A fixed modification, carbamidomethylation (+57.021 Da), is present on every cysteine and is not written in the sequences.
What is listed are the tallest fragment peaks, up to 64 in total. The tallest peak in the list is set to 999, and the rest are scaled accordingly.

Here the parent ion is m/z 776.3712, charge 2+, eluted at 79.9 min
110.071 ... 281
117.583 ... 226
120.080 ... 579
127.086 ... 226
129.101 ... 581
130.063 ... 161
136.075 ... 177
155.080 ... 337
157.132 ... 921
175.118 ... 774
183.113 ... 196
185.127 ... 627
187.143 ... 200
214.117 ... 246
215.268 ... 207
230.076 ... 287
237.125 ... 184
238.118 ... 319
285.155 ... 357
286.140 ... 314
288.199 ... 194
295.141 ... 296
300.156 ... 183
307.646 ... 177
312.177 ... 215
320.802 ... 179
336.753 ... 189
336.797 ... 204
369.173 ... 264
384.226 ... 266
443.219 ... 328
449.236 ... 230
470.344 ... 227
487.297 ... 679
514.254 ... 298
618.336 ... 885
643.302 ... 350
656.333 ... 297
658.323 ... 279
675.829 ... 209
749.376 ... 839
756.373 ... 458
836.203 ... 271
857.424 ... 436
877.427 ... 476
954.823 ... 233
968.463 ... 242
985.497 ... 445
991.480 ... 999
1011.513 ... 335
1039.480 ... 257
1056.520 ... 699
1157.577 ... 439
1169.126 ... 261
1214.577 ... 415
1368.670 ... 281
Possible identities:
* LADNFNQMMAQLR 0.99
Modified residues: none; Chemical formula: C65H106N20O20S2; Precursor mass error: -3.6 ppm; Measured neutral mass: 1550.728 Da; Order not shown by the fragments: L1-A2, N4-F5, A10-Q11
Matched peaks: 175.118 -> y1; 288.199 -> y2; 487.297 -> y4; 618.336 -> y5; 749.376 -> y6; 877.427 -> y7; 991.480 -> y8; 185.127 -> b2; 300.156 -> b3; 157.132 -> a2; 120.080 -> immonium F

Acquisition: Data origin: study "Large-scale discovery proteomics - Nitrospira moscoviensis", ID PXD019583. The sample is from Nitrospira moscoviensis. The sample: run type: fraction series; strain: M-1; genome: NZ_CP011801.1; material: cells; medium: NOB mineral salts medium with nitrite; setting: membrane bioreactor, steady state; extract: soluble protein fraction, high pH reversed-phase fractionated; fraction: high pH fraction 7. The peptides result from digestion with trypsin. Mass spectrometer used: Q Exactive.